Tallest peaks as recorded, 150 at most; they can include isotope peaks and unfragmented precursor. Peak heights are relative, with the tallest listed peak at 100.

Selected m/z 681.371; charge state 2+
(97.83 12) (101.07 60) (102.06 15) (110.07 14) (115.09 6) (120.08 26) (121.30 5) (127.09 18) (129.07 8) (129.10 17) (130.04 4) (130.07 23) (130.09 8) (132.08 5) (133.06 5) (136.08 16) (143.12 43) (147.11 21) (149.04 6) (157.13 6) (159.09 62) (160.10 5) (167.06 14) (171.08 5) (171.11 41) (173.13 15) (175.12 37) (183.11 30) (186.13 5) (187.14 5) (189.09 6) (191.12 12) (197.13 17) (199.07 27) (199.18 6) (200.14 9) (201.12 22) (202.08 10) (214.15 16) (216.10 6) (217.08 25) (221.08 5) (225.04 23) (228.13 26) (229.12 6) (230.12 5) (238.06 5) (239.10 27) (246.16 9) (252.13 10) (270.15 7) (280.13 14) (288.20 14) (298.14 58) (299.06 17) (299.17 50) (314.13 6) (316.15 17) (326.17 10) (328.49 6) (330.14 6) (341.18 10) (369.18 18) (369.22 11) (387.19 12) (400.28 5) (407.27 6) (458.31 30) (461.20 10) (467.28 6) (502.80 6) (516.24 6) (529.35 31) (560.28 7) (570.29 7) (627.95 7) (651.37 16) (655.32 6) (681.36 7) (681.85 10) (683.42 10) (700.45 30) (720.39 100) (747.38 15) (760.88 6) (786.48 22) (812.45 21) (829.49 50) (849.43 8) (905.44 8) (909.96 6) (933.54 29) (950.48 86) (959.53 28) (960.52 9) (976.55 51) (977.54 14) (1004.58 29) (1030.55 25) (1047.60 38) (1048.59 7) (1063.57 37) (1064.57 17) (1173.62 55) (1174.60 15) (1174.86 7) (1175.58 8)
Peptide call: AVQLTEPSEFLK (secure)
Modifications: none
Share of listed intensity explained: 30%
Bonds covered: 7 of 11
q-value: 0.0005
Precursor neutral mass: 1360.727 Da
Interpreted peaks:
  720.39 y6
  950.48 y8
  101.07 Imm-Q
  1173.62 y10-H2O
  299.17 b3
  143.12 a2
  171.11 b2
  1063.57 y9
  120.08 Imm-F
  147.11 y1
  129.10 y1-H2O
  102.06 Imm-E
  1174.60 y10-NH3
  849.43 y7
  130.09 y1-NH3
  314.13 internal EPS
  407.27 y3

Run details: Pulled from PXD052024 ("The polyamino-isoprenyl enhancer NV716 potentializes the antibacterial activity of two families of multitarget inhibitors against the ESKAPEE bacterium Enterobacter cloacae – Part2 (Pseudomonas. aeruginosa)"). The sample analysed here came from Pseudomonas aeruginosa BWHPSA046. The sample: strain: PAO1; material: total cell lysate; extract: streptavidin enrichment of desthiobiotin-clicked proteins. Proteins were subjected to digestion with trypsin. MS/MS acquired on Q Exactive Plus. The peak lists were processed by MaxQuant, which moves fragments of known charge to their 1+ m/z.